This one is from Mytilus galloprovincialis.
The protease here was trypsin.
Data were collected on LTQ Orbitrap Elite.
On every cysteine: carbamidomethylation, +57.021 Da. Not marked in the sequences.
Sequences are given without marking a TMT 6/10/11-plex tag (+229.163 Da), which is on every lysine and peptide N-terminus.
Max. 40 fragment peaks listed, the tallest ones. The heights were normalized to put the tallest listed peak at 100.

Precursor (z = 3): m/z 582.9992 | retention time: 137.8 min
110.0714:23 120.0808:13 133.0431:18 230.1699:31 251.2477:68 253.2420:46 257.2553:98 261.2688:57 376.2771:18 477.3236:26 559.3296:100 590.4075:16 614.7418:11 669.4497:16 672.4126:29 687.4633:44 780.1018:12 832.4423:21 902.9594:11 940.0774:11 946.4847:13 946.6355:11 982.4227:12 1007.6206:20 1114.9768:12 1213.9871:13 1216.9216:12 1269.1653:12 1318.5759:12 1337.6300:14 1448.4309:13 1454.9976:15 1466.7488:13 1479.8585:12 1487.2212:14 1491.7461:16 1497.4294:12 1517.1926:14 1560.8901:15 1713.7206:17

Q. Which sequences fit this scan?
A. TIDLCNNPLTK (0.99)

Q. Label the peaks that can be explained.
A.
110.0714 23 unassigned
120.0808 13 unassigned
133.0431 18 imm(C(cam))
230.1699 31 whole tag
251.2477 68 unassigned
253.2420 46 unassigned
257.2553 98 unassigned
261.2688 57 unassigned
376.2771 18 y1
477.3236 26 y2
559.3296 100 b3
590.4075 16 y3
614.7418 11 unassigned
669.4497 16 y4-H2O
672.4126 29 b4
687.4633 44 y4
780.1018 12 unassigned
832.4423 21 b5
902.9594 11 unassigned
940.0774 11 unassigned
946.4847 13 b6
946.6355 11 unassigned
982.4227 12 unassigned
1007.6206 20 unassigned
1114.9768 12 unassigned
1213.9871 13 unassigned
1216.9216 12 unassigned
1269.1653 12 unassigned
1318.5759 12 unassigned
1337.6300 14 unassigned
1448.4309 13 unassigned
1454.9976 15 unassigned
1466.7488 13 unassigned
1479.8585 12 unassigned
1487.2212 14 unassigned
1491.7461 16 unassigned
1497.4294 12 unassigned
1517.1926 14 unassigned
1560.8901 15 unassigned
1713.7206 17 unassigned

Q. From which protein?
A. UDP-glucose:glycoprotein glucosyltransferase (MGAL_10B055210, A0A8B6CDP2), residues 1458 to 1468.

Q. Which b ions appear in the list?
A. b3, b4, b5 and b6.

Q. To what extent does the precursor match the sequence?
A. Calculated m/z 582.9990 implies an error of +0.4 ppm.